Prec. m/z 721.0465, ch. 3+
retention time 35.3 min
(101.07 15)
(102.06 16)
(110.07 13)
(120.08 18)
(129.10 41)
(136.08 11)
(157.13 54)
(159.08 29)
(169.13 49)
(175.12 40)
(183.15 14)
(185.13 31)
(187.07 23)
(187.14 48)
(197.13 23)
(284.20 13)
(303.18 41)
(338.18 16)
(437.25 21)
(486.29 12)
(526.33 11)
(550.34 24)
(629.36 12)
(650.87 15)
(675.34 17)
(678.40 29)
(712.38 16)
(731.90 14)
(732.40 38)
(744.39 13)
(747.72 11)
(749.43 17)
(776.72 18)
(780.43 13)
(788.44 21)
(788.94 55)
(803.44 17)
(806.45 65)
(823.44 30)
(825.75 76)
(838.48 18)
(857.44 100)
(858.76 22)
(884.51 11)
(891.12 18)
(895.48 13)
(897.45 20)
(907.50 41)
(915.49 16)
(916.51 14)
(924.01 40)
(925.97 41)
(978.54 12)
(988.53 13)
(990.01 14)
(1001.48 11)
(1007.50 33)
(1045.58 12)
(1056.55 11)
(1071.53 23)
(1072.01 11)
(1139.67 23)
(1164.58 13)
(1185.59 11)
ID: DAEGNVLYTIDLSRPWRR (prob. 60%)
Precursor neutral mass: 2160.118 Da
Fragment matches: 102.06 is imm. E | 136.08 is imm. Y | 159.08 is a(2) | 175.12 is y(1) | 187.07 is b(2) | 731.90 is y(11)^2 | 788.44 is y(12)^2

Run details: Sample origin: Akkermansia muciniphila ATCC BAA-835. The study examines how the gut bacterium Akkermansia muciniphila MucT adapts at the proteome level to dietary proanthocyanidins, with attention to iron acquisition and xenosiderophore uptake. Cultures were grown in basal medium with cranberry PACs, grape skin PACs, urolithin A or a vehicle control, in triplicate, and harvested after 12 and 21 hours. Experimental condition: strain: MucT (ATCC BAA-835); material: cells; medium: basal medium; treatment: vehicle control; time: 12 h. For digestion, trypsin was used. Acquired on Orbitrap Exploris 480 with HCD.